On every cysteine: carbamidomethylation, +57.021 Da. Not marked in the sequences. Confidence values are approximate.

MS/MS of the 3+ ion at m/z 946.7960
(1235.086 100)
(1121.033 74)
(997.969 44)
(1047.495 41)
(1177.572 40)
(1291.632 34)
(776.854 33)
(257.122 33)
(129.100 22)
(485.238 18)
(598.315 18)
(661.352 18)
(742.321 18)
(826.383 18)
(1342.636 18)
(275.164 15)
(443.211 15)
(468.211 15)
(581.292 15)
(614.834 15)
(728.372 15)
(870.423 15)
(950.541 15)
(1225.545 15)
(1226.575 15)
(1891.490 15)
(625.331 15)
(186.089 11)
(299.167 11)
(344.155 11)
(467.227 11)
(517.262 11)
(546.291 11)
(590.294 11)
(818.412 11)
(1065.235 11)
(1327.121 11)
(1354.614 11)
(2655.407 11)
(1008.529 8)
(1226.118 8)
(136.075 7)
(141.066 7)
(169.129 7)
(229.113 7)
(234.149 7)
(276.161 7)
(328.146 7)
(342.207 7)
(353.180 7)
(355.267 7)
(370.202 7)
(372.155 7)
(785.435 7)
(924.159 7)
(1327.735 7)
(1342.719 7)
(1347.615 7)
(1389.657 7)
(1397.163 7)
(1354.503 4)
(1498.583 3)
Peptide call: ANAIDLFVTNQVPTEEPEKSEYESK
Probability: 0.99
Theoretical neutral mass: 2837.3607 Da
Mass error: +1.9 ppm
Intensity explained: 64%
Cleavages seen: 15 of 24
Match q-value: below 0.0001
Measured neutral mass: 2837.366 Da
Matched peaks: 234.149 is y2+, 328.146 is y5++, 742.321 is y6+, 870.423 is y7+, 1225.545 is y10+, 1354.614 is y11+, 776.854 is y13++, 826.383 is y14++, 997.969 is y17++, 1047.495 is y18++, 1121.033 is y19++, 1177.572 is y20++, 1235.086 is y21++, 1291.632 is y22++, 186.089 is b2+, 257.122 is b3+, 370.202 is b4+, 485.238 is b5+, 598.315 is b6+, 1226.575 is y21-NH3++, 353.180 is b4-NH3+, 467.227 is b5-H2O+, 468.211 is b5-NH3+, 581.292 is b6-NH3+, 728.372 is b7-NH3+, 344.155 is internal TNQ, 136.075 is imm Y

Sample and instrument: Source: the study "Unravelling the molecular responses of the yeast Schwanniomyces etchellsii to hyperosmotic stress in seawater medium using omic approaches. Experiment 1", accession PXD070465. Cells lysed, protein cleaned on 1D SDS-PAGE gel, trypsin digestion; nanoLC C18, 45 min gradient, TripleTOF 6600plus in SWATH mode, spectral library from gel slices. Sample conditions: organism: Schwanniomyces etchellsii; strain: CECT 11406; material: yeast cells. Cleavage enzyme: trypsin. Instrument = TripleTOF 6600+.